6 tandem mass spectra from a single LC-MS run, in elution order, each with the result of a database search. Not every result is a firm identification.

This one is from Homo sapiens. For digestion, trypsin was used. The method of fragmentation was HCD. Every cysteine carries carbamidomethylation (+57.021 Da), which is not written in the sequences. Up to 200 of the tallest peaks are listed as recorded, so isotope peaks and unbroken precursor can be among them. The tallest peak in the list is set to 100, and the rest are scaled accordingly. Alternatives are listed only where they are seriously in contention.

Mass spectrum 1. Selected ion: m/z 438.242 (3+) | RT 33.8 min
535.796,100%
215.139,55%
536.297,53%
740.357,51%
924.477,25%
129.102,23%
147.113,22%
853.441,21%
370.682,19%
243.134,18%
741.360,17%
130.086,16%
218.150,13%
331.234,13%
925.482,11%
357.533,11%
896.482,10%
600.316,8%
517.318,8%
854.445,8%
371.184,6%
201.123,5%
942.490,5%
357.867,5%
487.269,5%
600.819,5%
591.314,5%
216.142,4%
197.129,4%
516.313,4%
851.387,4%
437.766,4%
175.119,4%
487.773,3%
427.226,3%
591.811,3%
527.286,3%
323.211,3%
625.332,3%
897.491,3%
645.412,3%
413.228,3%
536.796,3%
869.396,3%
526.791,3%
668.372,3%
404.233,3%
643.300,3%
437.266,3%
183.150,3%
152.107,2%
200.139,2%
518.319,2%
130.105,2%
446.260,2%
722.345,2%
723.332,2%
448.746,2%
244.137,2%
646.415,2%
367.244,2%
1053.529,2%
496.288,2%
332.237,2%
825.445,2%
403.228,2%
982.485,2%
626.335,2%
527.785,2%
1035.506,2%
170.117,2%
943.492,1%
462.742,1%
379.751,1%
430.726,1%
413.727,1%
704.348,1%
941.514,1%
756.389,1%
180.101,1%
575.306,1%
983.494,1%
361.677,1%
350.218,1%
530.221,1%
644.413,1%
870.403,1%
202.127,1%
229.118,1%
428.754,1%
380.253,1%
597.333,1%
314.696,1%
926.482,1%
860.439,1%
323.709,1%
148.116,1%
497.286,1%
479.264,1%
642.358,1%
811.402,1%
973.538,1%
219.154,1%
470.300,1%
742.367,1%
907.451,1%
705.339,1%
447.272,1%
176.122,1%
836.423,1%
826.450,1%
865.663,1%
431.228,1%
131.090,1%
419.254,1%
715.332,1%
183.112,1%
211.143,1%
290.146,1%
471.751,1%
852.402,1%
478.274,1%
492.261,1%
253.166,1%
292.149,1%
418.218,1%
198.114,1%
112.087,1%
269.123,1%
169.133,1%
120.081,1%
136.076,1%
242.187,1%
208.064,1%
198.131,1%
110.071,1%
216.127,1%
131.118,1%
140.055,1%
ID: LEPLREEDLAK
ID confidence: 0.99
Chemical formula: C57H97N15O20
Fragment ions:
- 112.087: imm(R-NH3)
- 129.102: y(1)-H2O
- 130.086: y(1)-NH3
- 130.105: y(1)-H2O isotope
- 131.090: y(1)-NH3 isotope
- 147.113: y(1)
- 148.116: y(1) isotope
- 183.150: internal-PL-CO
- 200.139: y(2)-H2O
- 201.123: y(2)-NH3
- 202.127: y(2)-NH3 isotope
- 211.143: internal-PL
- 215.139: a(2)
- 216.142: a(2) isotope
- 218.150: y(2)
- 219.154: y(2) isotope
- 229.118: internal-DL
- 243.134: b(2)
- 244.137: b(2) isotope
- 331.234: y(3)
- 332.237: y(3) isotope
- 357.533: y(9)^3
- 357.867: y(9)^3 isotope
- 367.244: internal-PLR
- 430.726: y(7)^2
- 431.228: y(7)^2 isotope
- 446.260: y(4)
- 487.269: y(8)^2
- 487.773: y(8)^2 isotope
- 496.288: internal-EPLR
- 526.791: y(9)-H2O^2
- 527.286: y(9)-NH3^2
- 527.785: y(9)-NH3^2 isotope
- 530.221: internal-REED
- 535.796: y(9)^2
- 536.297: y(9)^2 isotope
- 536.796: y(9)^2 2nd isotope
- 575.306: y(5)
- 591.314: y(10)-H2O^2
- 591.811: y(10)-H2O^2 isotope
- 600.316: y(10)^2
- 600.819: y(10)^2 isotope
- 625.332: internal-PLREE
- 626.335: internal-PLREE isotope
- 704.348: y(6)
- 740.357: internal-PLREED
- 741.360: internal-PLREED isotope
- 742.367: internal-PLREED 2nd isotope
- 973.538: y(8)
- 982.485: b(8)
- 983.494: b(8) isotope

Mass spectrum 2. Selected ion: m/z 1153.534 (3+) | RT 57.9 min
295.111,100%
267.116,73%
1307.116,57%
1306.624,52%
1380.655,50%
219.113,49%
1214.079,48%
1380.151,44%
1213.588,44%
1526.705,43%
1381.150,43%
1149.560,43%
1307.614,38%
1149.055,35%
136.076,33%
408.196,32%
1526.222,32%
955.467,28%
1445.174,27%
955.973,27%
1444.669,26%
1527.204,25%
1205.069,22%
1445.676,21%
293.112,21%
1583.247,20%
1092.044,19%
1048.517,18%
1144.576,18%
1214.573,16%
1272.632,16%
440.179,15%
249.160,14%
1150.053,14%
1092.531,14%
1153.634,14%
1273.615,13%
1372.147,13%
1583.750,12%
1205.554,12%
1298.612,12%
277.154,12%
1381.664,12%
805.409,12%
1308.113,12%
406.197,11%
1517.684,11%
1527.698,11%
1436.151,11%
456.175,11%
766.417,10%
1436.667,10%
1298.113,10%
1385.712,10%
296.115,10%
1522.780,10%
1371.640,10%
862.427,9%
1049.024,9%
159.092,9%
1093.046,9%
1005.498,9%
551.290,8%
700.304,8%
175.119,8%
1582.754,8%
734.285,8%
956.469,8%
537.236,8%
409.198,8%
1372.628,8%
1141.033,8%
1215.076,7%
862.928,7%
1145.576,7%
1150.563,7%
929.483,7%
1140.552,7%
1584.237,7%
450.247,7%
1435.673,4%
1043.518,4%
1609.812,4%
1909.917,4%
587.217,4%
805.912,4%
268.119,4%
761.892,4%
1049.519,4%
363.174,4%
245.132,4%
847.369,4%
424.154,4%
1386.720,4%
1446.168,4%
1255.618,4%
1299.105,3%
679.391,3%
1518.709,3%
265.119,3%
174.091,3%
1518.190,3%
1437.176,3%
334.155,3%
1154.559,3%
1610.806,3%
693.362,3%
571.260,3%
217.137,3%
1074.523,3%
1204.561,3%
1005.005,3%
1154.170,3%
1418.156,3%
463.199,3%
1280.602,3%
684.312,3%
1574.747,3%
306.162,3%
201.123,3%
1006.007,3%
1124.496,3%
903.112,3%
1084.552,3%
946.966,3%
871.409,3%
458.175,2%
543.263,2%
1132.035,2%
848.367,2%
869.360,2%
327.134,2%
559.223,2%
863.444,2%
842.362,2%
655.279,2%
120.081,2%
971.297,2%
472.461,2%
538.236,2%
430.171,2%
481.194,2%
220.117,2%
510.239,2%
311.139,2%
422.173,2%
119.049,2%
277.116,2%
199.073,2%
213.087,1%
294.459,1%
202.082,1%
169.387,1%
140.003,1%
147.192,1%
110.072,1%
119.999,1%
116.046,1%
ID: YMIYEFWENSSVWNSHLQTNYSKTFQR
ID confidence: 0.99
Chemical formula: C159H220N40O46S
Fragment ions:
- 110.072: imm(H)
- 120.081: imm(F)
- 136.076: imm(Y)
- 159.092: imm(W)
- 175.119: y(1)
- 202.082: internal-NS
- 217.137: internal-MI-CO
- 245.132: internal-MI
- 249.160: internal-IY-CO
- 265.119: internal-YE-CO
- 267.116: a(2)
- 268.119: a(2) isotope
- 277.116: internal-EF
- 277.154: internal-IY
- 293.112: internal-YE
- 295.111: b(2)
- 296.115: b(2) isotope
- 306.162: internal-FW-CO
- 334.155: internal-FW
- 406.197: internal-IYE
- 408.196: b(3)
- 409.198: b(3) isotope
- 422.173: internal-YEF-H2O
- 430.171: internal-WEN
- 440.179: internal-YEF
- 450.247: y(3)
- 463.199: internal-EFW
- 537.236: internal-MIYE
- 538.236: internal-MIYE isotope
- 543.263: a(4)
- 551.290: y(4)
- 571.260: b(4)
- 679.391: y(5)
- 693.362: y(11)^2
- 700.304: b(5)
- 761.892: y(12)^2
- 766.417: y(6)
- 805.409: y(13)^2
- 805.912: y(13)^2 isotope
- 847.369: b(6)
- 848.367: b(6) isotope
- 862.427: y(14)^2
- 862.928: y(14)^2 isotope
- 929.483: y(7)
- 946.966: y(15)-NH3^2
- 955.467: y(15)^2
- 955.973: y(15)^2 isotope
- 956.469: y(15)^2 2nd isotope
- 1005.005: y(16)^2
- 1043.518: y(8)
- 1048.517: y(17)^2
- 1049.024: y(17)^2 isotope
- 1049.519: y(17)^2 2nd isotope
- 1092.044: y(18)^2
- 1140.552: y(19)-NH3^2
- 1144.576: y(9)
- 1145.576: y(9) isotope
- 1149.055: y(19)^2
- 1149.560: y(19)^2 isotope
- 1150.053: y(19)^2 2nd isotope
- 1150.563: y(19)^2 3rd isotope
- 1204.561: y(20)-H2O^2
- 1205.069: y(20)-NH3^2
- 1213.588: y(20)^2
- 1214.079: y(20)^2 isotope
- 1214.573: y(20)^2 2nd isotope
- 1215.076: y(20)^2 3rd isotope
- 1255.618: y(10)-NH3
- 1272.632: y(10)
- 1298.113: y(21)-NH3^2
- 1298.612: y(21)-NH3^2 isotope
- 1299.105: y(21)-NH3^2 2nd isotope
- 1306.624: y(21)^2
- 1307.116: y(21)^2 isotope
- 1307.614: y(21)^2 2nd isotope
- 1308.113: y(21)^2 3rd isotope
- 1371.640: y(22)-NH3^2
- 1372.147: y(22)-NH3^2 isotope
- 1380.151: y(22)^2
- 1380.655: y(22)^2 isotope
- 1381.150: y(22)^2 2nd isotope
- 1381.664: y(22)^2 3rd isotope
- 1385.712: y(11)
- 1386.720: y(11) isotope
- 1435.673: y(23)-H2O^2
- 1436.151: y(23)-NH3^2
- 1444.669: y(23)^2
- 1445.174: y(23)^2 isotope
- 1445.676: y(23)^2 2nd isotope
- 1446.168: y(23)^2 3rd isotope
- 1517.684: y(24)-NH3^2
- 1518.190: y(24)-NH3^2 isotope
- 1522.780: y(12)
- 1526.222: y(24)^2
- 1582.754: y(25)^2
- 1583.247: y(25)^2 isotope
- 1583.750: y(25)^2 2nd isotope
- 1609.812: y(13)
- 1610.806: y(13) isotope
- 1909.917: y(15)

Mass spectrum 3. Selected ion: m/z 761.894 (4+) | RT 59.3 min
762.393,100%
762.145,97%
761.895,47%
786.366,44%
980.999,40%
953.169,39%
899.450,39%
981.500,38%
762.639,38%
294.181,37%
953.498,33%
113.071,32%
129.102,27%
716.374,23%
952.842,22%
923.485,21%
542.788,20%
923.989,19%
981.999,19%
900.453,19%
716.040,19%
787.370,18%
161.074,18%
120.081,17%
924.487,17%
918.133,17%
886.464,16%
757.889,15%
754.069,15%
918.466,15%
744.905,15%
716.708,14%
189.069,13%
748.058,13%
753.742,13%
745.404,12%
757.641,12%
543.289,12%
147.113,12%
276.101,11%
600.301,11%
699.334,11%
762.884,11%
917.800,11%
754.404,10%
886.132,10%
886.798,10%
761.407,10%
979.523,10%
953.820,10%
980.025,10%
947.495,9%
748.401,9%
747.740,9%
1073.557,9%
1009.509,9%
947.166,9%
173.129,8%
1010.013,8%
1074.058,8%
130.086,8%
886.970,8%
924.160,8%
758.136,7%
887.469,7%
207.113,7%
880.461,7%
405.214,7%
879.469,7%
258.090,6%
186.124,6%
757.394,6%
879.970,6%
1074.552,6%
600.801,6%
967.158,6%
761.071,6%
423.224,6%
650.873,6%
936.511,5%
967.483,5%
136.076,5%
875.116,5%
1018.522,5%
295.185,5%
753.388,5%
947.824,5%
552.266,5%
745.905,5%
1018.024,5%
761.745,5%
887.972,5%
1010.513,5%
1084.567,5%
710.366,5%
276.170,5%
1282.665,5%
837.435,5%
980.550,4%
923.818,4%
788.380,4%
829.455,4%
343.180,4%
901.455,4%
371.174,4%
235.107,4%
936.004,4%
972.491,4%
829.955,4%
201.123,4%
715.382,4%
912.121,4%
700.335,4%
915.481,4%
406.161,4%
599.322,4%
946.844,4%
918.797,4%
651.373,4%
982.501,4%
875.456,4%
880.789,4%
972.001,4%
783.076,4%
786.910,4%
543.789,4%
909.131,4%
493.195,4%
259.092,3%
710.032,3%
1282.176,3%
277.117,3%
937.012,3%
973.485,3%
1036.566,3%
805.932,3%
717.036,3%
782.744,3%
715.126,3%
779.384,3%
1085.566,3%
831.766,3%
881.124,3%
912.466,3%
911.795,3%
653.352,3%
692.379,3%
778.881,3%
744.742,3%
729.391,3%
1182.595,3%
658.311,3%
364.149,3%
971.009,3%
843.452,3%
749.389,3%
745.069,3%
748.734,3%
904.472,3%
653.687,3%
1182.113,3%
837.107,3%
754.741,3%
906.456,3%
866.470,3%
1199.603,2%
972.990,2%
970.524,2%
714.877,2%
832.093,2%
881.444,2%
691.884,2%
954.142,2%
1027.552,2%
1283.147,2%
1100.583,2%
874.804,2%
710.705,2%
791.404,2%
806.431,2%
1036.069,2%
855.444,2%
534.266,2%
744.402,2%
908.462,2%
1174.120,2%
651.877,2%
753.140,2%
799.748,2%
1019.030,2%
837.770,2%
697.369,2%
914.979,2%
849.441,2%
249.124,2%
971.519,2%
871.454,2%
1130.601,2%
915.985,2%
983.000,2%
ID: GMSIFLDILRRADKNDDGKLSFEEFK
ID confidence: 0.99
Chemical formula: C135H214N36O42S
Fragment ions:
- 120.081: imm(F)
- 129.102: y(1)-H2O
- 130.086: y(1)-NH3
- 147.113: y(1)
- 161.074: a(2)
- 173.129: internal-SI-CO
- 186.124: internal-GK
- 189.069: b(2)
- 201.123: internal-SI
- 207.113: internal-SF-CO
- 235.107: internal-SF
- 249.124: internal-FE-CO
- 258.090: b(3)-H2O
- 259.092: internal-EE
- 276.101: b(3)
- 276.170: y(2)-H2O
- 277.117: internal-FE
- 294.181: y(2)
- 295.185: y(2) isotope
- 364.149: internal-SFE
- 371.174: b(4)-H2O
- 405.214: y(3)-H2O
- 406.161: internal-FEE
- 423.224: y(3)
- 493.195: internal-SFEE
- 542.788: y(9)^2
- 543.289: y(9)^2 isotope
- 543.789: y(9)^2 2nd isotope
- 552.266: y(4)
- 600.301: y(10)^2
- 600.801: y(10)^2 isotope
- 699.334: y(5)
- 700.335: y(5) isotope
- 714.877: y(24)^4
- 715.126: y(24)^4 isotope
- 715.382: y(24)^4 2nd isotope
- 716.040: b(19)^3
- 716.374: b(19)^3 isotope
- 716.708: b(19)^3 2nd isotope
- 717.036: b(19)^3 3rd isotope
- 744.905: b(13)^2
- 745.404: b(13)^2 isotope
- 745.905: b(13)^2 2nd isotope
- 753.742: b(20)^3
- 757.394: precursor-H2O^4
- 757.641: precursor-NH3^4
- 757.889: precursor-NH3^4 isotope
- 758.136: precursor-NH3^4 2nd isotope
- 761.895: precursor^4
- 762.145: precursor^4 isotope
- 762.393: precursor^4 2nd isotope
- 762.639: precursor^4 3rd isotope
- 778.881: y(13)^2
- 779.384: y(13)^2 isotope
- 782.744: b(21)^3
- 783.076: b(21)^3 isotope
- 786.366: y(6)
- 787.370: y(6) isotope
- 788.380: y(6) 2nd isotope
- 831.766: b(22)^3
- 832.093: b(22)^3 isotope
- 837.107: y(21)^3
- 837.435: y(21)^3 isotope
- 837.770: y(21)^3 2nd isotope
- 881.444: y(7)-H2O
- 886.132: y(22)^3
- 886.464: y(22)^3 isotope
- 886.798: y(22)^3 2nd isotope
- 899.450: y(7)
- 900.453: y(7) isotope
- 901.455: y(7) 2nd isotope
- 914.979: b(16)-NH3^2
- 915.481: b(16)-NH3^2 isotope
- 915.985: b(16)-NH3^2 2nd isotope
- 917.800: b(24)^3
- 918.133: b(24)^3 isotope
- 918.466: b(24)^3 2nd isotope
- 918.797: b(24)^3 3rd isotope
- 923.485: b(16)^2
- 923.989: b(16)^2 isotope
- 924.487: b(16)^2 2nd isotope
- 952.842: y(24)^3
- 953.169: y(24)^3 isotope
- 953.498: y(24)^3 2nd isotope
- 972.001: b(17)-H2O^2
- 980.999: b(17)^2
- 981.500: b(17)^2 isotope
- 981.999: b(17)^2 2nd isotope
- 982.501: b(17)^2 3rd isotope
- 1009.509: b(18)^2
- 1010.013: b(18)^2 isotope
- 1010.513: b(18)^2 2nd isotope
- 1027.552: y(8)
- 1073.557: b(19)^2
- 1074.058: b(19)^2 isotope
- 1074.552: b(19)^2 2nd isotope
- 1084.567: y(9)
- 1085.566: y(9) isotope
- 1199.603: y(10)

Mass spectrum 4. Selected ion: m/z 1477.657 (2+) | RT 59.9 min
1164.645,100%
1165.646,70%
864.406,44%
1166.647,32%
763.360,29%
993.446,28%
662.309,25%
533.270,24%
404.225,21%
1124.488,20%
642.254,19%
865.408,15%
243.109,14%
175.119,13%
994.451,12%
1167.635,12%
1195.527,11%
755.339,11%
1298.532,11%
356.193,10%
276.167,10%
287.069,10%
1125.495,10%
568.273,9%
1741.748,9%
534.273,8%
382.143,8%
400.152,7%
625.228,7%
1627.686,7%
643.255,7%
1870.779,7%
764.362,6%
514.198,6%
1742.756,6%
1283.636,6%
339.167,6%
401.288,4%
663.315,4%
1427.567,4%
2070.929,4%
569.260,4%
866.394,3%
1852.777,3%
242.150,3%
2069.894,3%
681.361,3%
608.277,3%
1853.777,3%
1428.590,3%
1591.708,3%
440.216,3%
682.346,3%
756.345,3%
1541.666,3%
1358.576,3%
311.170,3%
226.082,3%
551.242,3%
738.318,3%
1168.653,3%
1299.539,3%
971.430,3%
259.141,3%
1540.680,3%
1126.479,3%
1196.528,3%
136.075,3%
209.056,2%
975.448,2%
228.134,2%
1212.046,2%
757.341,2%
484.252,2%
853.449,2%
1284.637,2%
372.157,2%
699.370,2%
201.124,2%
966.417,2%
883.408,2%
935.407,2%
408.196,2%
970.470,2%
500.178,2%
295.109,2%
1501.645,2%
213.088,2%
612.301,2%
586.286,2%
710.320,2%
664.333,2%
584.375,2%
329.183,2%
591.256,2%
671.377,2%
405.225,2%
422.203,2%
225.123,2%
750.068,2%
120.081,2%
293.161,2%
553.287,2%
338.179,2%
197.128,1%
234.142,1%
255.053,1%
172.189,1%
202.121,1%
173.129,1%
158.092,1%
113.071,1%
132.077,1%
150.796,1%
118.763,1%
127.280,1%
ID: ETLNQLQSLQN(deam)SLECAMETTEEQTR
ID confidence: 0.30
Other possibilities: ETLNQLQSLQ(deam)NSLECAMETTEEQTR [0.20]; ETLNQLQSLQNSLECAMETTEEQTR as its M+1 isotope [0.20]; ETLNQLQ(deam)SLQNSLECAMETTEEQTR [0.15]
Fragment ions (best match):
- 158.092: y(1)-NH3
- 173.129: internal-SL-CO
- 175.119: y(1)
- 201.124: internal-SL
- 213.088: b(2)-H2O
- 228.134: internal-LN
- 242.150: internal-QL
- 243.109: internal-NQ
- 259.141: y(2)-NH3
- 276.167: y(2)
- 311.170: internal-TLN-H2O
- 329.183: internal-TLN
- 356.193: internal-LNQ
- 404.225: y(3)
- 405.225: y(3) isotope
- 440.216: b(4)-H2O
- 484.252: internal-NQLQ
- 533.270: y(4)
- 534.273: y(4) isotope
- 568.273: b(5)-H2O
- 569.260: b(5)-NH3
- 586.286: b(5)
- 662.309: y(5)
- 663.315: y(5) isotope
- 671.377: a(6)
- 681.361: b(6)-H2O
- 682.346: b(6)-NH3
- 699.370: b(6)
- 763.360: y(6)
- 764.362: y(6) isotope
- 864.406: y(7)
- 865.408: y(7) isotope
- 975.448: y(8)-H2O
- 993.446: y(8)
- 994.451: y(8) isotope
- 1124.488: y(9)
- 1125.495: y(9) isotope
- 1195.527: y(10)
- 1196.528: y(10) isotope

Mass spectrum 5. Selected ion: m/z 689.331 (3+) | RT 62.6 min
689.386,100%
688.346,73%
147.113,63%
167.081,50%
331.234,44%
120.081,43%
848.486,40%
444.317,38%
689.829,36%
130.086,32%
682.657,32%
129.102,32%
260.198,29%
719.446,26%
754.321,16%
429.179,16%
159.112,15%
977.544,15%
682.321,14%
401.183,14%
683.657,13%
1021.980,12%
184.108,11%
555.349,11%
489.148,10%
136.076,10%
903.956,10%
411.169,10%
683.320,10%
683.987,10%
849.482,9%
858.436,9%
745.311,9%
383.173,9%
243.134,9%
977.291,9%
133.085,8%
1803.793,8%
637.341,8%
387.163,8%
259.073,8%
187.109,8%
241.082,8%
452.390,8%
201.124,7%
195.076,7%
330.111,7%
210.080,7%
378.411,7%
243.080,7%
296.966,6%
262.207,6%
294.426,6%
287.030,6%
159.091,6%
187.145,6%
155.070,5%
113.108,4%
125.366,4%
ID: (carb)-QMSVIEEDLEEFQLALK as its M+1 isotope
ID confidence: 0.65
Other possibilities: (carb)-Q(deam)MSVIEEDLEEFQLALK [0.25]
The 1 Da shift has two readings: isotope or deamidation.
Fragment ions (best match):
- 120.081: imm(F)
- 129.102: y(1)-H2O
- 130.086: y(1)-NH3
- 147.113: y(1)
- 159.112: internal-SV-CO
- 187.109: internal-SV
- 243.134: internal-IE
- 260.198: y(2)
- 331.234: y(3)
- 444.317: y(4)
- 555.349: y(5)-NH3
- 719.446: y(6)
- 848.486: y(7)
- 849.482: y(7) isotope
- 977.544: y(8)

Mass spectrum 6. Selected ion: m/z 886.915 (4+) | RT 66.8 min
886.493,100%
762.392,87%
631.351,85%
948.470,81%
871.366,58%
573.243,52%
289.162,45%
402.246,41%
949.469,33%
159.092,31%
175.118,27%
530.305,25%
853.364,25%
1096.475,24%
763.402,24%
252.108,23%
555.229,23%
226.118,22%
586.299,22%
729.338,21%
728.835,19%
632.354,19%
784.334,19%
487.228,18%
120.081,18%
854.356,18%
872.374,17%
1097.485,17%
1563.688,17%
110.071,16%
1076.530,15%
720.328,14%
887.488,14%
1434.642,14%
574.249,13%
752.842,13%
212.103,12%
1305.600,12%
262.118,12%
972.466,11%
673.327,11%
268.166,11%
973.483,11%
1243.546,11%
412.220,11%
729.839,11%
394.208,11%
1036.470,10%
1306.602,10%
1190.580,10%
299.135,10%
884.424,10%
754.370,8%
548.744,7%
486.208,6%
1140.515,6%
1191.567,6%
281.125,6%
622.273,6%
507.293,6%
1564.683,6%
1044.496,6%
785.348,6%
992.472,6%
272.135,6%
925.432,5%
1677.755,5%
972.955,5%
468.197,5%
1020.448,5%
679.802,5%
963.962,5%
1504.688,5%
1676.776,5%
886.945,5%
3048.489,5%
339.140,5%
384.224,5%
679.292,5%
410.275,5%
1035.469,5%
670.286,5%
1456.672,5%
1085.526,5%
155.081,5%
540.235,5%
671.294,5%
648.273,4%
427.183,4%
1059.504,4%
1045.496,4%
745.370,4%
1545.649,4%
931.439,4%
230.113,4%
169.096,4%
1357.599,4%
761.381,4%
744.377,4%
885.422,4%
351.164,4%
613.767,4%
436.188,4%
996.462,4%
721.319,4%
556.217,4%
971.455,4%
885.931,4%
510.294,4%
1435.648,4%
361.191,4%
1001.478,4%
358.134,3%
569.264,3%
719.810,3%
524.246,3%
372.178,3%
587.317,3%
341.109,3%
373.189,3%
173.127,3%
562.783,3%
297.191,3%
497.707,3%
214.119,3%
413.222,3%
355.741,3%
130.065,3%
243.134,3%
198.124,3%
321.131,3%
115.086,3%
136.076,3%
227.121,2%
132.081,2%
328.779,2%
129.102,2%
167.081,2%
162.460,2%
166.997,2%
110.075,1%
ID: HNSFSPNSPQFNVSGPGLLEEDNQWMTQINR as its M+1 isotope
ID confidence: 0.90
Chemical formula: C153H227N45O51S
Fragment ions:
- 110.071: imm(H)
- 120.081: imm(F)
- 155.081: internal-GP
- 159.092: imm(W)
- 175.118: y(1)
- 198.124: internal-PQ-CO
- 212.103: internal-PN
- 214.119: internal-NV
- 226.118: internal-PQ
- 227.121: internal-PQ isotope
- 230.113: internal-TQ
- 243.134: internal-LE
- 252.108: b(2)
- 262.118: internal-FN
- 268.166: internal-PGL
- 272.135: y(2)-NH3
- 281.125: internal-SPN-H2O
- 289.162: y(2)
- 299.135: internal-SPN
- 321.131: b(3)-H2O
- 339.140: b(3)
- 358.134: internal-DNQ
- 372.178: internal-LEE
- 373.189: y(6)-NH3^2
- 402.246: y(3)
- 427.183: b(8)-H2O^2
- 436.188: b(8)^2
- 468.197: b(4)-H2O
- 486.208: b(4)
- 487.228: internal-PQFN
- 510.294: internal-PGLLE
- 524.246: internal-PNSPQ
- 530.305: y(4)
- 540.235: b(10)-NH3^2
- 548.744: b(10)^2
- 555.229: b(5)-H2O
- 556.217: b(5)-NH3
- 573.243: b(5)
- 574.249: b(5) isotope
- 586.299: internal-PQFNV
- 613.767: b(11)-NH3^2
- 622.273: b(11)^2
- 631.351: y(5)
- 632.354: y(5) isotope
- 670.286: b(6)
- 671.294: b(6) isotope
- 673.327: internal-PQFNVS
- 679.292: b(12)^2
- 720.328: b(13)-NH3^2
- 728.835: b(13)^2
- 729.338: b(13)^2 isotope
- 729.839: b(13)^2 2nd isotope
- 744.377: y(6)-H2O
- 745.370: y(6)-NH3
- 762.392: y(6)
- 763.402: y(6) isotope
- 784.334: b(7)
- 853.364: b(8)-H2O
- 871.366: b(8)
- 872.374: b(8) isotope
- 925.432: b(18)-H2O^2
- 931.439: y(7)-NH3
- 948.470: y(7)
- 949.469: y(7) isotope
- 963.962: y(16)-NH3^2
- 972.466: y(16)^2
- 992.472: y(17)-NH3^2
- 1044.496: y(18)^2
- 1059.504: y(8)-NH3
- 1076.530: y(8)
- 1085.526: y(19)-NH3^2
- 1096.475: b(10)
- 1097.485: b(10) isotope
- 1190.580: y(9)
- 1243.546: b(11)
- 1305.600: y(10)
- 1306.602: y(10) isotope
- 1357.599: b(12)
- 1434.642: y(11)
- 1435.648: y(11) isotope
- 1456.672: b(13)
- 1563.688: y(12)
- 1564.683: y(12) isotope
- 1676.776: y(13)